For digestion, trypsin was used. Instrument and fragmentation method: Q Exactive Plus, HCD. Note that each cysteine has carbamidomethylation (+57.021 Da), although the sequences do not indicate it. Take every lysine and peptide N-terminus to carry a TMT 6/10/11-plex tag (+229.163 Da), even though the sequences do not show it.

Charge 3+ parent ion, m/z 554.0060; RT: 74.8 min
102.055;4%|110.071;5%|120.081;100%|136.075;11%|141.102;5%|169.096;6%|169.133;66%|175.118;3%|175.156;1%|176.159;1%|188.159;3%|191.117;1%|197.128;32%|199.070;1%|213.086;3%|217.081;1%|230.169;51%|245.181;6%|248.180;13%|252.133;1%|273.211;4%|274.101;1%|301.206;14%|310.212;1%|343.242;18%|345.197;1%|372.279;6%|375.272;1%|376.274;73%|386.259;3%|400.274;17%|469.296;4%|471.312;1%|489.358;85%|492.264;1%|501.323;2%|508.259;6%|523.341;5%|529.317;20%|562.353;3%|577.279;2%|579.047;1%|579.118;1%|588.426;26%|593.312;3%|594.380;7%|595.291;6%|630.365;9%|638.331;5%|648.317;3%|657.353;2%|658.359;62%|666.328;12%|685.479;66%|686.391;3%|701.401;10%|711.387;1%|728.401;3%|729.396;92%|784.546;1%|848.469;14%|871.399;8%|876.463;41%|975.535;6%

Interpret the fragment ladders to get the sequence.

Given a precursor m/z of 554.0060 and a charge of 3+, the neutral mass equals 1658.996 Da.

The y series goes from the C-terminus, and its starting value is water plus a proton (19.018):
y1 376.274: +357.256 = K(+229.16)
y2 489.358: +113.084 = L/I
y3 588.426: +99.068 = V
y4 685.479: +97.053 = P
y5 784.546: +99.067 = V
Mass difference, last y ion to MH+: 875.46 = an unresolved gap

b series (read from the N-terminus; start 1.007, a proton):
b1 301.206: +300.199 = A with the terminal +229.16
b2 400.274: +99.068 = V
b3 529.317: +129.043 = E
b4 658.359: +129.042 = E
b5 729.396: +71.037 = A
b6 876.463: +147.067 = F
b7 975.535: +99.072 = V

Spectrum assigned to AVEEAFVPVIK (calc. 1659.001 Da). Telling L from I takes more than these masses.

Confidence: 99%
Peak annotations:
  102.055 immonium E
  120.081 immonium F
  169.133 internal VP-CO
  197.128 internal VP
  230.169 tag ion
  245.181 y2²⁺
  273.211 a1
  301.206 b1
  310.212 internal PVI
  343.242 y4²⁺
  372.279 a2
  376.274 y1
  400.274 b2
  489.358 y2
  501.323 a3
  529.317 b3
  588.426 y3
  630.365 a4
  658.359 b4
  685.479 y4
  701.401 a5
  711.387 b5-H2O
  729.396 b5
  784.546 y5
  848.469 a6
  876.463 b6
  975.535 b7